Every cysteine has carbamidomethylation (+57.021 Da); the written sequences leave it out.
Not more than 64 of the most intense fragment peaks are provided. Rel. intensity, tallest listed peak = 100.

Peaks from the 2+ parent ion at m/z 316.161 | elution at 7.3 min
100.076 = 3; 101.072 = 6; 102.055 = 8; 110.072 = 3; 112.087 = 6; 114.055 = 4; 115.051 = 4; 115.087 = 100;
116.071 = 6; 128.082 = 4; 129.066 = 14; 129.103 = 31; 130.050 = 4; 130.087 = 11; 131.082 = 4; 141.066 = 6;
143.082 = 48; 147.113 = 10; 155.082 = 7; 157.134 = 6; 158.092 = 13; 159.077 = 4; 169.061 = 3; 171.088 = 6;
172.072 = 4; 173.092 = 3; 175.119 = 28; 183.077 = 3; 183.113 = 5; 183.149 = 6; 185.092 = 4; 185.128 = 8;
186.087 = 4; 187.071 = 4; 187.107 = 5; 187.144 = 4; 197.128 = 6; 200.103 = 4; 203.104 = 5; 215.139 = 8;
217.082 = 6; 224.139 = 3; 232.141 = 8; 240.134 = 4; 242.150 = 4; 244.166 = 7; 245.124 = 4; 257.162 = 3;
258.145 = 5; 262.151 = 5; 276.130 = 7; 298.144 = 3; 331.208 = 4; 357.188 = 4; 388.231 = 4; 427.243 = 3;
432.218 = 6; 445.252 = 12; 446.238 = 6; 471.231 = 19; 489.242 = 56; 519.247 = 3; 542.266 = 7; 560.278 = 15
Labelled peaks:
m/z 175.119: y1 +R
m/z 232.141: y2 +G
m/z 489.242: y5 +AAD
m/z 245.124: y5(2+)
m/z 560.278: y6 +A
m/z 143.082: b2 +AA
m/z 158.092: y1-NH3
m/z 471.231: y5-H2O
m/z 542.266: y6-H2O
m/z 115.087: a2
m/z 159.077: int(AD-CO)
m/z 187.071: int(AD)
m/z 112.087: immonium R-NH3
Peptide: AAAADGR
Confidence: medium

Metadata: Species: Homo sapiens. Protease for the digest: trypsin. Peptides were fragmented with HCD and the spectra were recorded on Q Exactive HF.